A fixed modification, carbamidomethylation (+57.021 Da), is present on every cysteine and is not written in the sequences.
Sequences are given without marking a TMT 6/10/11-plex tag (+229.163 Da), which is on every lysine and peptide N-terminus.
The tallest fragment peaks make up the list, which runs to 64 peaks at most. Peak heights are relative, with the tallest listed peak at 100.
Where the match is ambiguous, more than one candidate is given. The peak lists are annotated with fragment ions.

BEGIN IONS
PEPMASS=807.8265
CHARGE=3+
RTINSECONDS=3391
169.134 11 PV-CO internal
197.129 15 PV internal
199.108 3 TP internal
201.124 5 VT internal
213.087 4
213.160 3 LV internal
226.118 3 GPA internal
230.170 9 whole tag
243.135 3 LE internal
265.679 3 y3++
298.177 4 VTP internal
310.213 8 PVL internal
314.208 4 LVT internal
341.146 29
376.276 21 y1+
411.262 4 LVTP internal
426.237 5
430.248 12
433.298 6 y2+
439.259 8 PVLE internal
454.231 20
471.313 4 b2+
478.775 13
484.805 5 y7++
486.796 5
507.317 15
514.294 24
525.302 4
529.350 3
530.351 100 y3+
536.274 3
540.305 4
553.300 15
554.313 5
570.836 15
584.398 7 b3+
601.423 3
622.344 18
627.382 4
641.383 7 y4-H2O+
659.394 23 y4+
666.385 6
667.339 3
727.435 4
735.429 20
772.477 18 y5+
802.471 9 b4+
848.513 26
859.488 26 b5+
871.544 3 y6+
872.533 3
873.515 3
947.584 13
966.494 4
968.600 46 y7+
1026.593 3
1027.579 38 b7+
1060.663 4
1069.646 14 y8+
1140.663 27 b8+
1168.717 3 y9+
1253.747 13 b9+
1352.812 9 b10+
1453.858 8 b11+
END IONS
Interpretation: QLLW[+31.9898]GPALLVTPVLEPGK [0.90]
Modified residues: dioxidation on W4
Elemental formula: C109[13C]8H191N23[15N]2O29
Calculated mass: 2420.4449 Da
Error: +5.3 ppm
Explained intensity: 62%
Cleavages seen: 15 of 17
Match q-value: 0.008
Precursor neutral mass: 2420.458 Da
Order not shown by the fragments: Q1-L2, P6-A7

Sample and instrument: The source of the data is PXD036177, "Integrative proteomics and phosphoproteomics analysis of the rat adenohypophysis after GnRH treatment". Taxon: Rattus norvegicus. Enzymatic digestion was performed using trypsin. Acquisition details: instrument Q Exactive HF, fragmentation HCD.